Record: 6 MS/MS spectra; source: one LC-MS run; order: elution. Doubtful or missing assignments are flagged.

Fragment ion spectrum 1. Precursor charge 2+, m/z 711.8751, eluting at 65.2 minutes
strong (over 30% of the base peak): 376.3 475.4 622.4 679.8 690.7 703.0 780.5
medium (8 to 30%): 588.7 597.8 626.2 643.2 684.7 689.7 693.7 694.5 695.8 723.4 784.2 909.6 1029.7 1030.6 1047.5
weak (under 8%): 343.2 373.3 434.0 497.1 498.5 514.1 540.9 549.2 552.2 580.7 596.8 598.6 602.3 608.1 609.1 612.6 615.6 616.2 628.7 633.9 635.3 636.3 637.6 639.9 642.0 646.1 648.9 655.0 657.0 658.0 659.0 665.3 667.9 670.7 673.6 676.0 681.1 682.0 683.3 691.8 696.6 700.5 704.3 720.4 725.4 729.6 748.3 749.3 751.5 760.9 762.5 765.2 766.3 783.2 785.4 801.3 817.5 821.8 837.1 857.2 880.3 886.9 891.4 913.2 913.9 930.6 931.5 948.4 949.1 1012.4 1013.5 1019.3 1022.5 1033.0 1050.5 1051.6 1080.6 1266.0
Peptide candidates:
* LDNGNEGTFVK[TMT6plex] (very high, 99%)
Precursor error: +0.2 ppm; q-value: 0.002; Protein: 60S ribosomal protein L7 (PAPYR_6524, A0ABQ8UI34); Organism: Paratrimastix pyriformis; Neutral mass: 1421.736 Da; Residues the ladder does not order: L1-D2, G4-N5
Peak labels:
703.0: parent-H2O^2+
780.5: y5
376.3: y1
475.4: y2
622.4: y3
597.8: y9^2+
909.6: y6
626.2: b6-NH3
723.4: y4
643.2: b6
784.2: b8-NH3
1047.5: b10
762.5: y5-H2O
683.3: b7-NH3
931.5: b9-NH3
514.1: b5
1080.6: y8
948.4: b9
343.2: b3
785.4: b8-NH3 iso1
801.3: b8

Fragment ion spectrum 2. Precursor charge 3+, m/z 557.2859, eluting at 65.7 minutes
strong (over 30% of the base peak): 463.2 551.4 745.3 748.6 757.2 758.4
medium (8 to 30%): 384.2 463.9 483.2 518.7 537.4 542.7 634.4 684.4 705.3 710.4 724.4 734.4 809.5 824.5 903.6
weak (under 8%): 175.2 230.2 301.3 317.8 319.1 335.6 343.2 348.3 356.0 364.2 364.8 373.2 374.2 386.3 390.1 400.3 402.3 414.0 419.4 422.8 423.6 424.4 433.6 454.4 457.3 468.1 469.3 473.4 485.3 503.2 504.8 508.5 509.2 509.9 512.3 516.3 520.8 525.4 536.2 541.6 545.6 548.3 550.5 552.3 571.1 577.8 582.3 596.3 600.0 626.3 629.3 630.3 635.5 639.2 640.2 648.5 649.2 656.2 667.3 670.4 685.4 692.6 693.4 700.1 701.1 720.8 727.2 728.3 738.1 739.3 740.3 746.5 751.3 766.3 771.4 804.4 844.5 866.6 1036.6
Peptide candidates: none found
Neutral mass: 1668.836 Da

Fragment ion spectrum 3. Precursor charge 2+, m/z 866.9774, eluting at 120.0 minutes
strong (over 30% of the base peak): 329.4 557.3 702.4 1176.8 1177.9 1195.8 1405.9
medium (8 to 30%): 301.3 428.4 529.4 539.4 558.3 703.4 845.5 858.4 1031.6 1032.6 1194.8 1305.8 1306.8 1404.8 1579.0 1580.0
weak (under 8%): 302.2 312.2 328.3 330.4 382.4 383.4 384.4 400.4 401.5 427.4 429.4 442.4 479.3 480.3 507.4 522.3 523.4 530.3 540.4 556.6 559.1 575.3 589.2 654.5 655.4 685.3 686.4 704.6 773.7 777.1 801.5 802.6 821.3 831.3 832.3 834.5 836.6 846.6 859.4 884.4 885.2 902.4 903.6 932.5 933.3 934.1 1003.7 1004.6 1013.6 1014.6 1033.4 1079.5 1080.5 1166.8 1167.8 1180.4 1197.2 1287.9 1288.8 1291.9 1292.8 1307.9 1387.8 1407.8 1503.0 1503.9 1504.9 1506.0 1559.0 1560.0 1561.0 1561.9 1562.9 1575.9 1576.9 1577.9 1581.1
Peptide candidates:
* [TMT6plex]-VVEPFTEYPPLGR (very high, 99%)
Precursor error: +0.2 ppm; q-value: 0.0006; Neutral mass: 1731.940 Da; Residues the ladder does not order: P4-F5, T6-E7, P10-G12
Peak labels:
557.3: b3
1176.8: y10
702.4: y6
329.4: b1
428.4: b2
1031.6: b7
558.3: b3 iso1
703.4: y6 iso1
539.4: y5 or b3-H2O
1194.8: b8
858.4: parent-H2O^2+
1404.8: y12
301.3: a1
529.4: a3
1305.8: y11
522.3: y5-NH3
429.4: b2 iso1
1288.8: y11-NH3
932.5: y8
400.4: a2
1013.6: b7-H2O
801.5: b5
328.3: y3-NH3
773.7: a5
442.4: y4
1003.7: a7
523.4: y5-NH3 iso1
1166.8: a8
1559.0: b12
685.3: y6-NH3

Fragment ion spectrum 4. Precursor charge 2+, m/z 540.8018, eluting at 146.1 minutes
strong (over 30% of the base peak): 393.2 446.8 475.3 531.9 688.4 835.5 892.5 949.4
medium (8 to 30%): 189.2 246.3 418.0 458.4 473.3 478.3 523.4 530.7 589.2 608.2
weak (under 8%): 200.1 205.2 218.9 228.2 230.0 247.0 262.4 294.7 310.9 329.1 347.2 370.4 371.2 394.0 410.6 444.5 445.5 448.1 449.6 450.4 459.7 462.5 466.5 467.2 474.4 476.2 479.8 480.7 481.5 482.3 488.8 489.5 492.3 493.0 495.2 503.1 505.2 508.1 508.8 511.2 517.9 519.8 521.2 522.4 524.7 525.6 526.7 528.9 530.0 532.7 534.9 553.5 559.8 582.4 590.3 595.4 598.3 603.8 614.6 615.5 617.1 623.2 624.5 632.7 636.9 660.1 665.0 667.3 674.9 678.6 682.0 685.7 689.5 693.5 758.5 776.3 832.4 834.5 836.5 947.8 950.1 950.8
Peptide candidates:
* [TMT6plex]-EVMVFGGL (very high, 99%)
Precursor error: +0.2 ppm; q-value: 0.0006; Protein: Uncharacterized protein (PAPYR_7772, A0ABQ8UHE5); Organism: Paratrimastix pyriformis; Neutral mass: 1079.589 Da; Residues the ladder does not order: E1-V2
Peak labels:
531.9: parent-H2O^2+
688.4: b4
393.2: y4
835.5: b5
892.5: b6
949.4: b7
246.3: y3
189.2: y2
589.2: b3
458.4: b2
689.5: b4 iso1
623.2: y6
492.3: y5
228.2: y3-H2O
836.5: b5 iso1

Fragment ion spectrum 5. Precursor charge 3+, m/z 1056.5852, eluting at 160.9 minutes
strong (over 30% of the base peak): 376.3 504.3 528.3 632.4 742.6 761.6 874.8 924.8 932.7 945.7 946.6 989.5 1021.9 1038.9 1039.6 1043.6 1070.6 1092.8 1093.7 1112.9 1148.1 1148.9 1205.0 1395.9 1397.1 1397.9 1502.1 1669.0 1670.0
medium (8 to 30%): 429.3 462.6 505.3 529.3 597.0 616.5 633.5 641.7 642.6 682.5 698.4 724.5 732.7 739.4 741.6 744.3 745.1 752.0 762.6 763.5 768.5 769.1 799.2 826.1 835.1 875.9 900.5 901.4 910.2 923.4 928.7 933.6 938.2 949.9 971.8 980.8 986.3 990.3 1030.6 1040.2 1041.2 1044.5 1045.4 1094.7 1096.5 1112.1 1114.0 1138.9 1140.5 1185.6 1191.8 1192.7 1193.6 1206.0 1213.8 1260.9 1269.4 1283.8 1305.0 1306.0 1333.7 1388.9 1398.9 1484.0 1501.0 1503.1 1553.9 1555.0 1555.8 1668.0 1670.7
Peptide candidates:
* [TMT6plex]-AQVPNLAEDDLSANPVIVFAIEQQK[TMT6plex] (very high, 99%)
Precursor error: +1.8 ppm; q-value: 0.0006; Protein: P protein (PAPYR_6543, A0ABQ8UK75); Organism: Paratrimastix pyriformis; Neutral mass: 3166.734 Da; Residues the ladder does not order: A1-Q2, P4-N5, L6-L11, S12-A13, P15-V16
Peak labels:
761.6: y4
989.5: b17^2+
1038.9: b18^2+
1148.1: b20^2+
874.8: y5
1397.1: b24^2+
632.4: y3
932.7: b16^2+
504.3: y2
376.3: y1
1092.8: y7
528.3: b3
945.7: y6
1395.9: b11
1668.0: b14 or y13-H2O
1191.8: y8
1501.0: y11
1192.7: y8 iso1
928.7: y6-NH3
429.3: b2
1555.0: b13 iso1
875.9: y5 iso1
1553.9: b13
1138.9: b20-H2O^2+
762.6: y4 iso1
505.3: y2 iso1
1484.0: y11-NH3
633.5: y3 iso1
529.3: b3 iso1
1305.0: y9
768.5: b13-H2O^2+
1112.1: b19^2+
739.4: b5

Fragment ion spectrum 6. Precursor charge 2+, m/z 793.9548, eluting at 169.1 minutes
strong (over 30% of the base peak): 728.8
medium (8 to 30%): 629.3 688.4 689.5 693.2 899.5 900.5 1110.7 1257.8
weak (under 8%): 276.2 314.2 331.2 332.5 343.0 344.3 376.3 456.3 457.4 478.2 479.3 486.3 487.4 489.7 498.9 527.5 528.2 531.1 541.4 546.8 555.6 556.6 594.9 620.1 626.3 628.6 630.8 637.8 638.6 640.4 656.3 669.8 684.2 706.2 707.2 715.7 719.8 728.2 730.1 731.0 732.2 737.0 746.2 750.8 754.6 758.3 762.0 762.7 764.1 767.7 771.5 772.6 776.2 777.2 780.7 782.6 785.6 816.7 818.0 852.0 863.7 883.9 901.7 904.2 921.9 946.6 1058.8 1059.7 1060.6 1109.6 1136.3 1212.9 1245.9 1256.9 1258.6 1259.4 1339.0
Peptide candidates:
* [TMT6plex]-LLAEDQPLFQAL (high, 90%)
Precursor error: +2.0 ppm; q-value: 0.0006; Protein: Dynein heavy chain, cytoplasmic (PAPYR_1884, A0ABQ8UVI2); Organism: Paratrimastix pyriformis; Neutral mass: 1585.895 Da; Residues the ladder does not order: L1-D5, P7-L8, Q10-L12
Peak labels:
899.5: b6
688.4: y6
1256.9: b9
1109.6: b8
771.5: b5
478.2: y4
331.2: y3
479.3: y4 iso1

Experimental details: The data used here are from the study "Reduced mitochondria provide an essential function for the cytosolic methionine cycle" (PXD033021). Sample: Paratrimastix pyriformis. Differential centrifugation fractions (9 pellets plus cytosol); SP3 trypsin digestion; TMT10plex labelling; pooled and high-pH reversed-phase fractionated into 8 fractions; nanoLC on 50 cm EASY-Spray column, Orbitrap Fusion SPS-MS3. Experimental condition: material: cells; tmt channels: differential centrifugation subcellular fractions (LOPIT). The peptides come from proteins digested with trypsin. The instrument was Orbitrap Fusion, and the fragmentation method was CID. Fragments were measured at unit resolution, so match them within 0.5 m/z.